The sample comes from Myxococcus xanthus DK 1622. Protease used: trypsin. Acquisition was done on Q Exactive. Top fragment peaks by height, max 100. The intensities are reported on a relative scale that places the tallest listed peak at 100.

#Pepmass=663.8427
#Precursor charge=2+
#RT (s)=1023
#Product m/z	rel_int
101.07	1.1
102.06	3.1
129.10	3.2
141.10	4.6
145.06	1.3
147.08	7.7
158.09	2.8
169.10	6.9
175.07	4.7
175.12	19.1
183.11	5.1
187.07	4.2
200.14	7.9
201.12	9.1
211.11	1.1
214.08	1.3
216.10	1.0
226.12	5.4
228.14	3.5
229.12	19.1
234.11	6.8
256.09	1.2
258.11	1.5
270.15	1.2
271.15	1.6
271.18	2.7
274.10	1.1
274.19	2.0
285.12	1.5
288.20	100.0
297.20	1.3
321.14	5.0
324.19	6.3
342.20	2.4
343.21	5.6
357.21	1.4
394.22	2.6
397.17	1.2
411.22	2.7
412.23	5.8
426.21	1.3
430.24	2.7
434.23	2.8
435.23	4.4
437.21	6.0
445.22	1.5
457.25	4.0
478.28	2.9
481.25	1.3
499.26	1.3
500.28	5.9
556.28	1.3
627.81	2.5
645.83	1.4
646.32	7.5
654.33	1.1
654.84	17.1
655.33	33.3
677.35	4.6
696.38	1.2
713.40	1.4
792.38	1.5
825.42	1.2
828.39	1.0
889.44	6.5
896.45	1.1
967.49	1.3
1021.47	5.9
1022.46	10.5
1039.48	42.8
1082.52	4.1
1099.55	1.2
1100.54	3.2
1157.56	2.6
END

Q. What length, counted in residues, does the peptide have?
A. Number of residues: 12.

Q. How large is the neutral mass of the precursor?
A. 1325.671 Da, the result of (m/z minus 1.00728) times 2.

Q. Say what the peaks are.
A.
y1 +R: 175.12
y2 +L: 288.20
y4 +PD: 500.28
y6 +GR: 713.40
y6++: 357.21
y8++ +AE: 457.25
y10 +GE: 1099.55
b2 +QV: 228.14
b10: 1039.48
y1-NH3: 158.09
y2-NH3: 271.18
y6-NH3: 696.38
y7-NH3: 825.42
y8-NH3: 896.45
y10-NH3: 1082.52
b2-NH3: 211.11
b4-NH3: 397.17
b10-H2O: 1021.47
b10-NH3: 1022.46
a1: 101.07
a2: 200.14
p-H2O++: 654.84
p-NH3++: 655.33
internal GE: 187.07
internal DL-CO: 201.12
internal DL: 229.12
internal GEA: 258.11
internal GRPD: 426.21
E immonium: 102.06

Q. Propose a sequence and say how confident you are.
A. QVGEAEGRPDLR - very high, 99%

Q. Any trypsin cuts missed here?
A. No, none.

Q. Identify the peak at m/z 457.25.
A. Ion: y8++. m/z: 457.25. Corresponds to the last 8 residues (AEGRPDLR), charge 2+.